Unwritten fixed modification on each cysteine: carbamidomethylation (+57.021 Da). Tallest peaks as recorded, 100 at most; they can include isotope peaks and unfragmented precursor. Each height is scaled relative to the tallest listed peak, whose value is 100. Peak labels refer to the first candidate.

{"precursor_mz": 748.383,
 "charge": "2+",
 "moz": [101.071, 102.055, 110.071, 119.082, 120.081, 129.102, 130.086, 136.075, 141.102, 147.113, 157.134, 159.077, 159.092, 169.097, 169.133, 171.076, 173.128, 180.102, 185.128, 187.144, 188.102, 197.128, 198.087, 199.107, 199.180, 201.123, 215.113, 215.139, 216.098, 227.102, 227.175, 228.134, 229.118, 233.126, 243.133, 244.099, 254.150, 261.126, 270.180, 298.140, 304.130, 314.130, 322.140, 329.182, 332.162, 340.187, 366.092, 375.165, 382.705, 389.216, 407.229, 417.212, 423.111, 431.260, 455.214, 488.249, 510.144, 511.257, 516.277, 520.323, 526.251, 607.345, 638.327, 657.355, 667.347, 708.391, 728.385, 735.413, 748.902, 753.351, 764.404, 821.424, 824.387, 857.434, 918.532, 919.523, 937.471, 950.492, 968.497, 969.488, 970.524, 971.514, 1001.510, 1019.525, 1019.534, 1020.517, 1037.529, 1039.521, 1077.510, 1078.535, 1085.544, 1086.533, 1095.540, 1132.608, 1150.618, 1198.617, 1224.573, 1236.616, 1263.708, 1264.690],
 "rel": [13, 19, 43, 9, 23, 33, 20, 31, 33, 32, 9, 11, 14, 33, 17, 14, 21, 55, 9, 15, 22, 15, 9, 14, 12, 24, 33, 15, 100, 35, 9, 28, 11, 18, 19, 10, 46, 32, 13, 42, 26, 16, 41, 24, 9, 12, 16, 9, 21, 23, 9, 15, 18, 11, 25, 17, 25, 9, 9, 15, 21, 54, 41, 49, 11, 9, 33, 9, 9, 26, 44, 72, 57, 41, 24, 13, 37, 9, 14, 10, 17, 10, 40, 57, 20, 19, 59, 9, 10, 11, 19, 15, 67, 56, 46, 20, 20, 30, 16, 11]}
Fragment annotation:
- 147.113: y1 +K
- 431.260: y4 +GNI
- 657.355: y6 +PE
- 728.385: y7 +A
- 857.434: y8 +E
- 970.524: y9 +I
- 1085.544: y10 +D
- 1198.617: y11 +L
- 169.097: b2 +AP
- 298.140: b3 +E
- 526.251: b5 +LD
- 129.102: y1-H2O
- 130.086: y1-NH3
- 141.102: a2
- 102.055: Imm-E
ID: APELDIEAPEGNIK - 99%
Calculated mass: 1494.7566 Da | Intensity explained: 17% | Bond coverage: 9 of 13 | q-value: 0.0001 | Measured neutral mass: 1494.751 Da | Residues whose order the peaks leave open: A1-P2, P9-E10, G11-I13

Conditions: organism=Danio rerio. Conditions of this sample: material: larval heads. Proteolysis: trypsin. Spectra from Q Exactive. Multiply charged fragments may be listed at their singly charged m/z, since the data were charge-deconvoluted.